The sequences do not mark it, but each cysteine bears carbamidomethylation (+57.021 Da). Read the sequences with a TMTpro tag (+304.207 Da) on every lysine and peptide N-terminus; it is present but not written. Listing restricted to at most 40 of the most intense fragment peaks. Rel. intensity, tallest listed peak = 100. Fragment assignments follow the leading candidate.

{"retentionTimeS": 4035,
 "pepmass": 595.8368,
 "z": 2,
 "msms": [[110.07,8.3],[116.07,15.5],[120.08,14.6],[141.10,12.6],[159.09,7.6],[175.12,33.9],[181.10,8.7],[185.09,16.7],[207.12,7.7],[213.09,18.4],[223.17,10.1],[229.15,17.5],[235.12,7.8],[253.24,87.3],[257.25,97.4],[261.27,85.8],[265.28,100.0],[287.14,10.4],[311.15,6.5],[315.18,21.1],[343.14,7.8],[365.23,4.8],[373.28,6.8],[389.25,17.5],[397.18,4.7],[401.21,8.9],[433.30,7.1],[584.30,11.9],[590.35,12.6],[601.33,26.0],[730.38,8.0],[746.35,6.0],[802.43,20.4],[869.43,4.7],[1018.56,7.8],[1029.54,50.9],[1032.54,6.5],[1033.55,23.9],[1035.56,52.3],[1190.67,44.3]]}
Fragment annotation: 175.12 y1; 389.25 y3; 601.33 y5; 730.38 y6; 590.35 b3; 802.43 b5; 584.30 y5-17
First choice: GVEPDLTR (likely)
Precursor neutral mass: 1189.659 Da

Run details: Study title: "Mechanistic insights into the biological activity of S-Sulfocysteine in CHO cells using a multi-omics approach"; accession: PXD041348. The sample was obtained from Cricetulus griseus. Recorded for this sample: run type: fraction series; strain: CHO-K1 GS; material: cells; extract: tryptic peptides, high pH reversed-phase fraction; fraction: fraction 1. The protease used was trypsin. Source instrument: timsTOF Pro.